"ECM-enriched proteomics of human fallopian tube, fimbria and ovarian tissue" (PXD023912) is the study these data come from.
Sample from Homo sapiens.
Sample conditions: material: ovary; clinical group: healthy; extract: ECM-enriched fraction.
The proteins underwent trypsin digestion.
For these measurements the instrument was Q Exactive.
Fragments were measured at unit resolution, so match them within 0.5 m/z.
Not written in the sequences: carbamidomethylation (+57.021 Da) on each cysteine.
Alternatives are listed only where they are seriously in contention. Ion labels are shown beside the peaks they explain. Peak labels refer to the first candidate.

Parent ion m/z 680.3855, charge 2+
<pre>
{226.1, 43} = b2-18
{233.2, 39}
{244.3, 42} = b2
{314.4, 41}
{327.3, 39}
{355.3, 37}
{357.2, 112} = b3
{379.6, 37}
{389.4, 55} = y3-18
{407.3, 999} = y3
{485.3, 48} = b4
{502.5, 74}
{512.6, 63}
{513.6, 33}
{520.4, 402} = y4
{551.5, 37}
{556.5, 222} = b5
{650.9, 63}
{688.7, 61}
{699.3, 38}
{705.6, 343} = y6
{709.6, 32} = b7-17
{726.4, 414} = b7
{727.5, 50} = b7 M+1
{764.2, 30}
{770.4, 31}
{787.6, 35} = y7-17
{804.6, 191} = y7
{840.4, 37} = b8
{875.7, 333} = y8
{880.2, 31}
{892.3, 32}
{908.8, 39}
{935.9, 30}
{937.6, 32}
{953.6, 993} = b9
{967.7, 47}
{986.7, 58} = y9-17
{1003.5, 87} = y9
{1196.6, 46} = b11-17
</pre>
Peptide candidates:
* [Carbamyl]-SLLQAVANLPYK 90%
Molecular formula: C62H102N16O18; Theoretical neutral mass: 1358.7558 Da; Mass error: +0.5 ppm; Matched intensity: 84%; Backbone bonds with an ion: 8 of 11; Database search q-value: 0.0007; Order taken from the database: S1-L2, P10-K12